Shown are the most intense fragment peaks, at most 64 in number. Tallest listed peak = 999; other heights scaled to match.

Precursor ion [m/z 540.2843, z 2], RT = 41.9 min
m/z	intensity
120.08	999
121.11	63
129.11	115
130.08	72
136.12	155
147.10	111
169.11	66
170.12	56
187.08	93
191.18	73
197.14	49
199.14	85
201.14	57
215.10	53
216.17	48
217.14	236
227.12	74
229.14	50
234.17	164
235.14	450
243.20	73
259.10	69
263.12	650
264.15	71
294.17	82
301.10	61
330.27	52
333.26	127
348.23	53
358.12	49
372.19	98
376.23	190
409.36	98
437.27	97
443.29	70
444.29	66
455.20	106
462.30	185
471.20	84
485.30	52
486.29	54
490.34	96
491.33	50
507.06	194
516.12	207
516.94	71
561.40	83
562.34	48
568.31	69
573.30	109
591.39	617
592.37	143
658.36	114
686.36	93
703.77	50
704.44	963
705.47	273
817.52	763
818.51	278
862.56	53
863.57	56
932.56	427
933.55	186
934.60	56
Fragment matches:
129.11,y1-H2O
147.10,y1
217.14,y2-NH3
234.17,y2
235.14,a2
263.12,b2
333.26,y3
348.23,a3
358.12,b3-H2O
376.23,b3
409.36,y7 2+
462.30,y4
573.30,y5-H2O
591.39,y5
592.37,y5 isotope
704.44,y6
705.47,y6 isotope
817.52,y7
818.51,y7 isotope
932.56,y8
Best candidate: FDILEEVSK
Conf.: confident, 99%
Runners-up: nothing close
Modifications: none | Elemental formula: C49H78N10O17 | Monoisotopic mass: 1078.5546 Da | Precursor mass error: -0.5 ppm | Explained intensity: 57% | Bonds covered: 8 of 8 | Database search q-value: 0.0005 | From protein: Fructose-bisphosphate aldolase (Ccel_2222, B8I4R0) | Residues: 195-203 | Protein's organism: Ruminiclostridium cellulolyticum | Precursor neutral mass: 1078.554 Da

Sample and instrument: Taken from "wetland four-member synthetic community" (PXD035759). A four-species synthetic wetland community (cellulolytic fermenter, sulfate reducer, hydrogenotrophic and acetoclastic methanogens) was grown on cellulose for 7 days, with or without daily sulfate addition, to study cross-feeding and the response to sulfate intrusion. Recorded for this sample: organism: Ruminiclostridium cellulolyticum + Desulfovibrio vulgaris + Methanospirillum hungatei + Methanosaeta concilii; strain: H10 + Hildenborough + JF-1 + GP6; material: cells (quad-culture cell pellet); medium: modified VM medium with 10 g/L cellulose. The proteins were cleaved with trypsin. Measured on LTQ Orbitrap Elite (HCD). Fragment tolerance: 0.5 m/z.